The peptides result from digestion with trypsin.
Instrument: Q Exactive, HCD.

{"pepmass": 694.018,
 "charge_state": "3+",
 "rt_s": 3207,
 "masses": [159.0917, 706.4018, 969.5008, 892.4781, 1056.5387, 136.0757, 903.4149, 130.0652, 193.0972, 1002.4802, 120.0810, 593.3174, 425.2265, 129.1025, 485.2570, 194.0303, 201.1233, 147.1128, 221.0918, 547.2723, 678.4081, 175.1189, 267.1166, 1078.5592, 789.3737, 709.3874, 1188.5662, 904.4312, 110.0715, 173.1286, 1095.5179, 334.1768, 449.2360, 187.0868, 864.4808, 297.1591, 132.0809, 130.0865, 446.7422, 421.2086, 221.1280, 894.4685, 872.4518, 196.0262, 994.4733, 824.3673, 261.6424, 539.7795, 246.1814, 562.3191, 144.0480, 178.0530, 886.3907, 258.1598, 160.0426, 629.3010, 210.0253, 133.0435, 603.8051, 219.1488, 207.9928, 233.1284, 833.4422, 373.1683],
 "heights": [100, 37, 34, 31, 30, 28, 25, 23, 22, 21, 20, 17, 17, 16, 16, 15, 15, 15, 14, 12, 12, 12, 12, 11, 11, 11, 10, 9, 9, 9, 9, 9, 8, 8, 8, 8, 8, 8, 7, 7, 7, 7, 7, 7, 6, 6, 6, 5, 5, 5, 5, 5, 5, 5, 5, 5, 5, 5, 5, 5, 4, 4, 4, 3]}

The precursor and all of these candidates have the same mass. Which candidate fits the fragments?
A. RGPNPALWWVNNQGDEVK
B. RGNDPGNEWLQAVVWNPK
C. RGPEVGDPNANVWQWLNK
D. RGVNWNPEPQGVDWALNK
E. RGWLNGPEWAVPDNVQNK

Candidate A: RGPNPALWWVNNQGDEVK.

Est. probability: 0.99
Annotated peaks: [(159.09, "imm. W"), (706.40, "b_7"), (892.48, "b_8"), (903.41, "y_8"), (1002.48, "y_9"), (593.32, "b_6"), (425.23, "b_4"), (129.10, "y_1-H2O"), (147.11, "y_1"), (547.27, "y_5"), (678.41, "a_7"), (1078.56, "b_9"), (789.37, "y_7"), (1188.57, "y_10"), (864.48, "a_8"), (297.16, "b_6 2+"), (130.09, "y_1-NH3"), (446.74, "b_8 2+"), (261.64, "b_5 2+"), (539.78, "b_9 2+"), (246.18, "y_2"), (886.39, "y_8-NH3"), (373.17, "int(WW)")]